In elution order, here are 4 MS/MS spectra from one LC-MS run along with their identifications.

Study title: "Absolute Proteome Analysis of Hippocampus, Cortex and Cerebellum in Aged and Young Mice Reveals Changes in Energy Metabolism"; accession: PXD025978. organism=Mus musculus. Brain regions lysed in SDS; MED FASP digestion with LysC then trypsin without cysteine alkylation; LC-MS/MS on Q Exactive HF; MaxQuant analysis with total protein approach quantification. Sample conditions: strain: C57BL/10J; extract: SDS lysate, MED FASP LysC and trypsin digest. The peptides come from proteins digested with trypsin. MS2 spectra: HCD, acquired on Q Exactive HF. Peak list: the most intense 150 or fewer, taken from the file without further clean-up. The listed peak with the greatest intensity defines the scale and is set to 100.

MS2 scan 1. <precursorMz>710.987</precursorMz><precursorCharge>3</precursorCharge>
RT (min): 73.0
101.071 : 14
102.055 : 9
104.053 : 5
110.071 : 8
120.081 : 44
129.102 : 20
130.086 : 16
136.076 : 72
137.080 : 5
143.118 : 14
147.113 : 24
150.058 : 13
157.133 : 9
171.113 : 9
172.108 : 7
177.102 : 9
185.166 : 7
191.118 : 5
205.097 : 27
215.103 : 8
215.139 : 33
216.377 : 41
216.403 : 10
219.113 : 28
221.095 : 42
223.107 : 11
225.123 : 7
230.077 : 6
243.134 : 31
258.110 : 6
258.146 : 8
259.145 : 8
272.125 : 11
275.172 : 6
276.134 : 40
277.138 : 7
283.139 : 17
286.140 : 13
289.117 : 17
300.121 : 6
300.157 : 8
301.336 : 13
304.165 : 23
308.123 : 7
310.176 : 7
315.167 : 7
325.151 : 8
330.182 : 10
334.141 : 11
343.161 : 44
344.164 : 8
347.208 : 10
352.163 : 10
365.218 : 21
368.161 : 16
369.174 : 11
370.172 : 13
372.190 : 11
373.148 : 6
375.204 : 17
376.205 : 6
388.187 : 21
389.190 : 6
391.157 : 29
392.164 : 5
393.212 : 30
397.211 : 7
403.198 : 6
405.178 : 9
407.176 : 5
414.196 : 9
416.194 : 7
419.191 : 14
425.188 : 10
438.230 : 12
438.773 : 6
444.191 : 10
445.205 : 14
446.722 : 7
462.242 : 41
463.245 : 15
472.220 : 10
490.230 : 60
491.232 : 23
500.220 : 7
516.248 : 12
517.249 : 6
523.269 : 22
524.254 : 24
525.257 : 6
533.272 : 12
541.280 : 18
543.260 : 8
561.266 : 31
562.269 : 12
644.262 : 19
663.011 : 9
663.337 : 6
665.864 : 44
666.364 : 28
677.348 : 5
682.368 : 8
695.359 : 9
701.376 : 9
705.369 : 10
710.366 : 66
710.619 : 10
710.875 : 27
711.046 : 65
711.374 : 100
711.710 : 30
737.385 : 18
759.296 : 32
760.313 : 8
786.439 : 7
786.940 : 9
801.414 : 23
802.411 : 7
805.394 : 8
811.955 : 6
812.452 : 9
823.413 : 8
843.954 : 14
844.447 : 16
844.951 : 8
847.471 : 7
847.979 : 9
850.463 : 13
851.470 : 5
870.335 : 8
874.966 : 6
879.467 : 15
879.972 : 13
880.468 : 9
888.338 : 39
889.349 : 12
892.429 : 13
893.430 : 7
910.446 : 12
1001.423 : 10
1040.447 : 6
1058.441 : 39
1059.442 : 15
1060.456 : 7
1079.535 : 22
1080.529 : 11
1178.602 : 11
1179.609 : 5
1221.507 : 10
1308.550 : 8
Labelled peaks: 147.113: y1 | 310.176: y2 | 397.211: y3 | 500.220: y4 | 644.262: y6 | 759.296: y7 | 888.338: y8 | 1001.423: y9 | 1058.441: y10 | 1221.507: y11 | 1308.550: y12 | 541.280: b5 | 695.359: b7 | 823.413: b8 | 910.446: b9 | 129.102: y1-18 | 130.086: y1-17 | 870.335: y8-18 | 1040.447: y10-18 | 393.212: b4-17 | 523.269: b5-18 | 524.254: b5-17 | 677.348: b7-18 | 805.394: b8-18 | 892.429: b9-18 | 101.071: a1 | 283.139: PGQ internal | 300.157: GLE internal | 308.123: SYG internal | 370.172: PGQS internal | 102.055: Imm-E | 104.053: Imm-M | 136.076: Imm-Y | 137.080: Imm-Y iso1 | 525.257: b5-17 iso1 | 889.349: y8 iso1 | 893.430: b9-18 iso1 | 1059.442: y10 iso1
Sequence: QPAIMPGQSYGLEDGSCSYK
Reliability: 0.99
PTMs: none; Chemical formula: C91H139N23O32S2; Explained intensity: 25%; Bond coverage: 13 of 19; Observed mass: 2129.939 Da; Order not fixed by the main ion series: Q1-M5, P6-G7, G15-S16

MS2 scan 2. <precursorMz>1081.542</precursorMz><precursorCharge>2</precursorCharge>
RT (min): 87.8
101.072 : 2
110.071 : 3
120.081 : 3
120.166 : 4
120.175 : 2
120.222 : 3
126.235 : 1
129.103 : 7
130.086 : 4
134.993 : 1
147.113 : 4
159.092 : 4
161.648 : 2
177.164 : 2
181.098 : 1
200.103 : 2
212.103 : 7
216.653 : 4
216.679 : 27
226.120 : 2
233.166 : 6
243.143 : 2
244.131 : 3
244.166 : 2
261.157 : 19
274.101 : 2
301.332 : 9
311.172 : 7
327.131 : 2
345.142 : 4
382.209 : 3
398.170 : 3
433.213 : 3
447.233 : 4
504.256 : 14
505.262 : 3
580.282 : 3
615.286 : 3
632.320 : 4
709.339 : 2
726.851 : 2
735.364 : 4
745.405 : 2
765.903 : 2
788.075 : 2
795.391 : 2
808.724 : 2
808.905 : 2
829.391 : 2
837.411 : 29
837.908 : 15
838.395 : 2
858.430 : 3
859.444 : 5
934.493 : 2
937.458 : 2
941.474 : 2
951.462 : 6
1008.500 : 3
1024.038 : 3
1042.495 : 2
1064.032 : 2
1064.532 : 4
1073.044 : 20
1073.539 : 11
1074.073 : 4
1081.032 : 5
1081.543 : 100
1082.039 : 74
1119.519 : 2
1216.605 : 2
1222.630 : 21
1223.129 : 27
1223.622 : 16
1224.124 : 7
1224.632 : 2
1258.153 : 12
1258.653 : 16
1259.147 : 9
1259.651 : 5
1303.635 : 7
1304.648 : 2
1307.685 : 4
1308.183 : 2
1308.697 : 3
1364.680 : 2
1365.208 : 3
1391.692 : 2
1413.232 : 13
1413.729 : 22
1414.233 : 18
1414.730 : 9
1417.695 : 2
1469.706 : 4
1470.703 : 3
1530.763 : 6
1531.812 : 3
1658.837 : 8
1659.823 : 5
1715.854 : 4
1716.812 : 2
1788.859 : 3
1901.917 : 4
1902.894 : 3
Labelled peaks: 147.113: y1 | 447.233: y3 | 504.256: y4 | 632.320: y5 | 745.405: y6 | 859.444: y7 | 1469.706: y12 | 735.364: y12^2 | 808.905: y13^2 | 837.411: y14^2 | 1788.859: y15 | 261.157: b2 | 1303.635: b11 | 1417.695: b12 | 709.339: b12^2 | 1530.763: b13 | 765.903: b13^2 | 1658.837: b14 | 1715.854: b15 | 858.430: b15^2 | 1901.917: b16 | 951.462: b16^2 | 1008.500: b17^2 | 129.103: y1-18 | 130.086: y1-17 | 243.143: y2-18 | 244.131: y2-17 | 615.286: y5-17 | 726.851: y12-17^2 | 233.166: a2 | 1073.044: parent-17^2 | 1081.543: parent^2 | 101.072: Imm-Q | 120.081: Imm-F | 159.092: Imm-W | 505.262: y4 iso1 | 837.908: y14^2 iso1 | 1073.539: parent-17^2 iso1 | 1082.039: parent^2 iso1 | 1304.648: b11 iso1 | 1470.703: y12 iso1
Sequence: FLIDGFPRNQDNLQGWNK
Reliability: 0.99
PTMs: none; Chemical formula: C98H144N28O28; Explained intensity: 54%; Bond coverage: 12 of 17; Observed mass: 2161.069 Da; Order not fixed by the main ion series: F1-L2, P7-D11

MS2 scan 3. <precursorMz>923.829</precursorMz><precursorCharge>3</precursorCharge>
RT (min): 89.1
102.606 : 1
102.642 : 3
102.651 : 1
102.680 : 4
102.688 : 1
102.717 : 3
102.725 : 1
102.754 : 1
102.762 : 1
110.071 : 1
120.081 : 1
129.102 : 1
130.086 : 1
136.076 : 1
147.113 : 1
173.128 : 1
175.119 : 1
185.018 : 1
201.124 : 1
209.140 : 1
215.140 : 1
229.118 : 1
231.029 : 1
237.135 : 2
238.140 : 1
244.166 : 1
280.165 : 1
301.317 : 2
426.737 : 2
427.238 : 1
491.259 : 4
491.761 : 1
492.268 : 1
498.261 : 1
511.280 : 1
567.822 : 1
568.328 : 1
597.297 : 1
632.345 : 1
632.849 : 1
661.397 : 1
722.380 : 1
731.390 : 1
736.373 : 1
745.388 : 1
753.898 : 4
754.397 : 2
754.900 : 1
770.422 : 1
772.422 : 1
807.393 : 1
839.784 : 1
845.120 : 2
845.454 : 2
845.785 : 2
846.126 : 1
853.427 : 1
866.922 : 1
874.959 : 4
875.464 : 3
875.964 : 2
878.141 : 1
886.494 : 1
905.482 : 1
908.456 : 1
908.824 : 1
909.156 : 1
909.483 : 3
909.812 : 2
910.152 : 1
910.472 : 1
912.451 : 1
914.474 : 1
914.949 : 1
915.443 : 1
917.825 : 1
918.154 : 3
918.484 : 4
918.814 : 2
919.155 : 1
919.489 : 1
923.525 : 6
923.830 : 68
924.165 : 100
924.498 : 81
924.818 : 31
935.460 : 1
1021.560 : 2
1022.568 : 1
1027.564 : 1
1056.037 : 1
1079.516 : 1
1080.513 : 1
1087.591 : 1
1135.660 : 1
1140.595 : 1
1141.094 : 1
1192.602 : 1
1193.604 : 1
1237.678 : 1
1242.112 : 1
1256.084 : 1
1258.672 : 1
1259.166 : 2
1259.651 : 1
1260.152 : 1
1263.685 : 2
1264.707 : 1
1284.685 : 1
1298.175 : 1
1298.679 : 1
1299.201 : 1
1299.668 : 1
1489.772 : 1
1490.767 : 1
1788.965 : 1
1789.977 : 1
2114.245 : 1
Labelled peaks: 175.119: y1 | 597.297: y5 | 426.737: y7^2 | 491.259: y8^2 | 753.898: y13^2 | 874.959: y15^2 | 1140.595: y20^2 | 845.120: y22^3 | 878.141: y23^3 | 237.135: b2 | 1021.560: b9 | 511.280: b9^2 | 567.822: b10^2 | 1263.685: b11 | 632.345: b11^2 | 731.390: b13^2 | 1788.965: b16 | 1298.175: b23^2 | 736.373: y6-17 | 1079.516: y9-17 | 1192.602: y10-17 | 1489.772: y13-17 | 745.388: y13-17^2 | 1258.672: y22-17^2 | 722.380: b13-18^2 | 772.422: b14-17^2 | 209.140: a2 | 917.825: parent-18^3 | 918.154: parent-17^3 | 923.830: parent^3 | 173.128: TV-28 internal | 201.124: TV internal | 229.118: DL internal | 110.071: Imm-H | 120.081: Imm-F | 136.076: Imm-Y | 238.140: b2 iso1 | 427.238: y7^2 iso1 | 491.761: y8^2 iso1 | 568.328: b10^2 iso1 | 632.849: b11^2 iso1 | 754.397: y13^2 iso1 | 754.900: y13^2 iso2 | 845.454: y22^3 iso1 | 845.785: y22^3 iso2 | 846.126: y22^3 iso3 | 875.464: y15^2 iso1 | 875.964: y15^2 iso2 | 918.484: parent-17^3 iso1 | 918.814: parent-17^3 iso2 | 919.155: parent-17^3 iso3 | 924.165: parent^3 iso1 | 924.498: parent^3 iso2 | 1022.568: b9 iso1 | 1080.513: y9-17 iso1 | 1141.094: y20^2 iso1 | 1193.604: y10-17 iso1 | 1259.166: y22-17^2 iso1 | 1298.679: b23^2 iso1 | 1490.767: y13-17 iso1 | 1789.977: b16 iso1
Sequence: HVPRAVFVDLEPTVIDEVRTGTYR
Reliability: 0.90
PTMs: none; Chemical formula: C124H197N35O37; Explained intensity: 81%; Bond coverage: 11 of 23; Observed mass: 2768.465 Da; Order not fixed by the main ion series: P3-R4, A5-D9, P12-T13, V14-D16, V18-R19, T20-Y23

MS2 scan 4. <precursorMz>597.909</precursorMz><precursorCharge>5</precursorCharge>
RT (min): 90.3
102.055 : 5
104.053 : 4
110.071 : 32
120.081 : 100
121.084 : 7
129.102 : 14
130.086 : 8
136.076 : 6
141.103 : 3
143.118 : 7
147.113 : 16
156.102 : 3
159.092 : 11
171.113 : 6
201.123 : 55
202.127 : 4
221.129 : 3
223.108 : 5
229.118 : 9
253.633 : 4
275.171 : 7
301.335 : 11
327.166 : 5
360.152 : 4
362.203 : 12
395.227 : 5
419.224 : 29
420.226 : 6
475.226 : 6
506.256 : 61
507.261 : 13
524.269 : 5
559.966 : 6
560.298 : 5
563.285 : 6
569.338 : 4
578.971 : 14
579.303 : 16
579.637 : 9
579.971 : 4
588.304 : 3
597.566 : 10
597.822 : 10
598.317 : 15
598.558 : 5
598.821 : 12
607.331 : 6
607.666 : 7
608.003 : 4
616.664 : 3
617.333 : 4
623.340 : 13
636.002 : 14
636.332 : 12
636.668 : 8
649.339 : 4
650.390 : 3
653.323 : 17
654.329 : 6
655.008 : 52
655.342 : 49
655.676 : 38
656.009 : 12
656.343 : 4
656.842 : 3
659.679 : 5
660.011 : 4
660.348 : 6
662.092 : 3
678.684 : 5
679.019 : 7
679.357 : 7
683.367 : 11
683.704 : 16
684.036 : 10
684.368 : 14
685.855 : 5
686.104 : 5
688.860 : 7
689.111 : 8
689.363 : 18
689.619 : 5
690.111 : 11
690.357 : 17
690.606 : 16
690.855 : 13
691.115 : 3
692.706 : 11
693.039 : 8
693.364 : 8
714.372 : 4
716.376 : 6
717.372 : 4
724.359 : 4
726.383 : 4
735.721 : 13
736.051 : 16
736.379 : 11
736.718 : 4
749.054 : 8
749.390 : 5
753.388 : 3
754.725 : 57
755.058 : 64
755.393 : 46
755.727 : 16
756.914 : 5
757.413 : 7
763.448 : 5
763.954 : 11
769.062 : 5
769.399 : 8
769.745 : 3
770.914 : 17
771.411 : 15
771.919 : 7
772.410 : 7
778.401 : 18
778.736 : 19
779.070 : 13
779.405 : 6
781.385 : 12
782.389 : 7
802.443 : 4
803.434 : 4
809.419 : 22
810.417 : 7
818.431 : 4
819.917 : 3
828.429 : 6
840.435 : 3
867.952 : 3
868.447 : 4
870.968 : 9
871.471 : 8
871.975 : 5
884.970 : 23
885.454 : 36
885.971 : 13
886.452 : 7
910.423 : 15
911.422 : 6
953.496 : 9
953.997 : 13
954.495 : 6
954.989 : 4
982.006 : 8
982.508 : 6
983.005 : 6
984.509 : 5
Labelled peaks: 147.113: y1 | 275.171: y3 | 362.203: y4 | 419.224: y5 | 506.256: y6 | 253.633: y6^2 | 653.323: y7 | 327.166: y7^2 | 724.359: y8 | 781.385: y9 | 910.423: y10 | 809.419: y17^2 | 678.684: y20^3 | 229.118: b2 | 828.429: b13^2 | 884.970: b14^2 | 953.496: b15^2 | 636.002: b15^3 | 982.006: b16^2 | 655.008: b16^3 | 692.706: b17^3 | 735.721: b18^3 | 754.725: b19^3 | 778.401: b20^3 | 129.102: y1-18 | 130.086: y1-17 | 819.917: b13-17^2 | 201.123: a2 | 143.118: GI-28 internal | 171.113: GI internal | 102.055: Imm-E | 104.053: Imm-M | 110.071: Imm-H | 120.081: Imm-F | 136.076: Imm-Y | 159.092: Imm-W | 121.084: Imm-F iso1 | 202.127: a2 iso1 | 420.226: y5 iso1 | 507.261: y6 iso1 | 636.332: b15^3 iso1 | 636.668: b15^3 iso2 | 654.329: y7 iso1 | 655.342: b16^3 iso1 | 655.676: b16^3 iso2 | 656.009: b16^3 iso3 | 679.019: y20^3 iso1 | 679.357: y20^3 iso2 | 693.039: b17^3 iso1 | 736.051: b18^3 iso1 | 736.379: b18^3 iso2 | 736.718: b18^3 iso3 | 755.058: b19^3 iso1 | 755.393: b19^3 iso2 | 755.727: b19^3 iso3 | 778.736: b20^3 iso1 | 779.070: b20^3 iso2 | 779.405: b20^3 iso3 | 782.389: y9 iso1 | 911.422: y10 iso1 | 953.997: b15^2 iso1 | 954.495: b15^2 iso2 | 954.989: b15^2 iso3 | 982.508: b16^2 iso1 | 983.005: b16^2 iso2
Sequence: DILMHRWRYPSLSLHGIEGAFSGSGAK
Reliability: 0.99
PTMs: none; Chemical formula: C134H205N39O37S; Explained intensity: 63%; Bond coverage: 16 of 26; Observed mass: 2984.509 Da; Order not fixed by the main ion series: D1-I2, L3-W7, R8-P10, S11-S13, G25-A26
Looks chimeric with: RIEGLDSNVWVEFTK (3+), giving 395.227: y3 | 524.269: y4 | 569.338: b5 | 623.340: y5 | 684.368: b6 | 984.509: b9